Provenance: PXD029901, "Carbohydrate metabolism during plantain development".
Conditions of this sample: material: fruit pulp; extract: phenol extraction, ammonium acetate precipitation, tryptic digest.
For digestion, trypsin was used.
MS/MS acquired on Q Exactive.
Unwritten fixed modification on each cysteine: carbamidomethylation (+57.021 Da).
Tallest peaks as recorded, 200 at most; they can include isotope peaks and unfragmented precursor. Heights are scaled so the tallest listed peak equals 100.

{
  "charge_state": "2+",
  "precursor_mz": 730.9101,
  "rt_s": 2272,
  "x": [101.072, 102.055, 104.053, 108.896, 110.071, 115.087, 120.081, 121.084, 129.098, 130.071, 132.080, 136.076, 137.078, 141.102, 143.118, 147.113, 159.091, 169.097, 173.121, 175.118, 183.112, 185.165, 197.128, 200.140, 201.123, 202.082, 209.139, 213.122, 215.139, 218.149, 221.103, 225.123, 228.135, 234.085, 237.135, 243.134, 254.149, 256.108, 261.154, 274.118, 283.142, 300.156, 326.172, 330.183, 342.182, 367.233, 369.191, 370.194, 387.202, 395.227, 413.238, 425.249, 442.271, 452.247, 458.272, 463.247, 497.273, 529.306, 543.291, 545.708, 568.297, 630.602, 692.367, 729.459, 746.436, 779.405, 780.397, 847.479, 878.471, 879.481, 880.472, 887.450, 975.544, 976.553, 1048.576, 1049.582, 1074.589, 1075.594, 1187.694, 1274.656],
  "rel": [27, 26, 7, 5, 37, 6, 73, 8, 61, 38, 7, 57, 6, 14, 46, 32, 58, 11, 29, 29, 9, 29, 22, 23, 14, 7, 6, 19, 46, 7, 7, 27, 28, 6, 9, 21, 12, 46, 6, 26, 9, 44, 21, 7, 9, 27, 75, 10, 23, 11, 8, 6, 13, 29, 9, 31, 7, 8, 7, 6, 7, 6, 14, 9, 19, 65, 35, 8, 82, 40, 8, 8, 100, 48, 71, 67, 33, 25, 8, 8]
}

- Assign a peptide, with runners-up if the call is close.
  WSLVGATALVTGGTK
Est. probability: 0.99

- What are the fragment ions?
  y1 at 147.113; imm. W at 159.091; internal-VGA at 228.135; b2-H2O at 256.108; b2 at 274.118; b3-H2O at 369.191; b3-H2O M+1 at 370.194; b3 at 387.202; y5 at 463.247; b5 at 543.291; y8 at 746.436; y9 at 847.479; y11 at 975.544; y11 M+1 at 976.553; y13 at 1187.694

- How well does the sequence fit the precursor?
  Computed m/z 730.9090, giving +1.5 ppm error.

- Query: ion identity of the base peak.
  Peak at m/z 975.544, assigned y11: the last 11 residues (GATALVTGGTK), charge 1+.

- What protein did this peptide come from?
  (wild Malaysian banana) hypothetical protein (GSMUA_307680.1, A0A8D7AMN0, Musa acuminata), residues 16 to 30; number of other genes with the same peptide: 2.